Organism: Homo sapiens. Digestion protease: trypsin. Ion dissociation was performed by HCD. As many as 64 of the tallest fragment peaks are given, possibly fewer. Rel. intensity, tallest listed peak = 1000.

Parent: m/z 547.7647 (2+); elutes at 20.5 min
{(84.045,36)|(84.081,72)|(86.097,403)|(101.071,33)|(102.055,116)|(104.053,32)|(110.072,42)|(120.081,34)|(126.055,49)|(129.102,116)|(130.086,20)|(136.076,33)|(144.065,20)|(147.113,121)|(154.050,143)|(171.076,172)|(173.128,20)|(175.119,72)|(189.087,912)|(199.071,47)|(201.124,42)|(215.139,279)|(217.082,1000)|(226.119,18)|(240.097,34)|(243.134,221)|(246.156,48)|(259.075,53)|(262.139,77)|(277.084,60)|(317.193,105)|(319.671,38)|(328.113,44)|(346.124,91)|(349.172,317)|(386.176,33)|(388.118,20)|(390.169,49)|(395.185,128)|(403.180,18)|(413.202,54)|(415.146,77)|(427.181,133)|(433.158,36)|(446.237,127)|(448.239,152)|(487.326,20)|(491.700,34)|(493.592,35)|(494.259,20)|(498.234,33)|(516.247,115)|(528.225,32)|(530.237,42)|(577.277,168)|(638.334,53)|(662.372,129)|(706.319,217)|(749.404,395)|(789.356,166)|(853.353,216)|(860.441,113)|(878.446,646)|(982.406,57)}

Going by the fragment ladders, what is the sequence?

The uncharged mass of the precursor at m/z 547.7647 (2+) is 1093.515 Da.

Stepping through the y ions from the C-terminus, beginning from water plus a proton (19.018):
y1 147.113: +128.095 = K
y2 262.139: +115.026 = D
y3 349.172: +87.033 = S
y4 448.239: +99.067 = V
y6 662.372: +214.133 = a gap that could be L/I + T
y7 749.404: +87.032 = S
y8 878.446: +129.042 = E
The whole peptide (MH+) lies 216.08 above the last y ion, matching a gap that could be D + T, or E + S

b series from the N-terminal end, starting value H+ (1.007):
b2 217.082: +216.075 = a gap that could be D + T, or E + S
b3 346.124: +129.042 = E
b4 433.158: +87.034 = S

That gives (216.075 Da)ES(214.133 Da)VSDK; these steps do not settle the rest.

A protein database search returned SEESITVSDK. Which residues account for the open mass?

SE weighs 216.075, for the gap of 216.075.
IT weighs 214.132, for the gap of 214.133.
Total: 1093.514 Da calculated, 1093.515 Da from the precursor.

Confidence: near certain
Assigned peaks: 147.113 (y1) | 262.139 (y2) | 349.172 (y3) | 448.239 (y4) | 662.372 (y6) | 749.404 (y7) | 878.446 (y8) | 217.082 (b2) | 346.124 (b3) | 433.158 (b4) | 129.102 (y1-H2O) | 130.086 (y1-NH3) | 860.441 (y8-H2O) | 199.071 (b2-H2O) | 328.113 (b3-H2O) | 415.146 (b4-H2O) | 528.225 (b5-H2O) | 189.087 (a2) | 173.128 (int. SI-CO) | 201.124 (int. SI) | 215.139 (int. IT) | 403.180 (int. TVSD) | 84.045 (imm. E-H2O) | 84.081 (imm. K-NH3) | 86.097 (imm. L/I) | 102.055 (imm. E)